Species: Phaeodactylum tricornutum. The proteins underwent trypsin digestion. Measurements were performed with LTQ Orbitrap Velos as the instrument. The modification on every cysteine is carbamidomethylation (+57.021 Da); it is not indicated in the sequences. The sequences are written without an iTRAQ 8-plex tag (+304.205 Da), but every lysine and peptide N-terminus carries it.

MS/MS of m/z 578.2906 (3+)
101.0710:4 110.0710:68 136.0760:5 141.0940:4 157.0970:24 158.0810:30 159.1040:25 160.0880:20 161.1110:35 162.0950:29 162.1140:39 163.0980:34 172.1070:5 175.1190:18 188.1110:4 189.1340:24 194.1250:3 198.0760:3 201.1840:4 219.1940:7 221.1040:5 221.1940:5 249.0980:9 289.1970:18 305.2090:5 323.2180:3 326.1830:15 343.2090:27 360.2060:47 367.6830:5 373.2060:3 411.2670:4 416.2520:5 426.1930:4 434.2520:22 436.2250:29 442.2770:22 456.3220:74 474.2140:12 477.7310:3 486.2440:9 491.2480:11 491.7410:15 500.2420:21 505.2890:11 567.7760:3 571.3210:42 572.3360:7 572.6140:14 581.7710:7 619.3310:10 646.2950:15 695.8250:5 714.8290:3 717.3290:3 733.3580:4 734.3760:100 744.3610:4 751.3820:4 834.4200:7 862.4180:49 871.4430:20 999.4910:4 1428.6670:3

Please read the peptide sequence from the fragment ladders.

Precursor m/z = 578.2906, charge = 3+, neutral mass = 1731.850 Da.

We read the y series from the C-terminus, starting from water plus a proton (19.018):
y1 175.1190: +156.1012 = R
y3 343.2090: +168.0900 = a gap consistent with A + P
y4 442.2770: +99.0680 = V
y5 571.3210: +129.0440 = E
y7 871.4430: +300.1220 = a gap consistent with H + Y, or N + W
From the final y ion to the whole peptide (MH+): 861.41 = an unresolved gap

b series read N-terminus first; origin at a proton (1.007):
b1 434.2520: +433.2447 = E with the terminal +304.21
b2 505.2890: +71.0370 = A
b3 619.3310: +114.0420 = N
b4 734.3760: +115.0450 = D
b5 862.4180: +128.0420 = Q
b6 999.4910: +137.0730 = H

Between the cleavages of b 999.4910 and y 571.3210, by the precursor mass: 163.05 = Y

These singly charged ions give only part of the sequence: EANDQHYEV{168.0900}R.

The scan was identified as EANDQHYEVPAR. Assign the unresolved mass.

Gap 168.0900 -> PA (168.090)
Whole peptide: calculated 1731.848 Da, measured 1731.850.

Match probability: 99%
Peak annotations:
101.0710 → imm(Q)
110.0710 → imm(H)
136.0760 → imm(Y)
172.1070 → y3^2+
175.1190 → y1
326.1830 → y3-NH3
343.2090 → y3
434.2520 → b1
436.2250 → y7^2+
442.2770 → y4
491.2480 → b6-H2O^2+
491.7410 → y8-NH3^2+
500.2420 → b6^2+
505.2890 → b2
571.3210 → y5
572.6140 → parent-NH3^3+
581.7710 → b7^2+
619.3310 → b3
646.2950 → b8^2+
695.8250 → b9^2+
717.3290 → b4-NH3
734.3760 → b4
744.3610 → b10^2+
834.4200 → a5
862.4180 → b5
871.4430 → y7
999.4910 → b6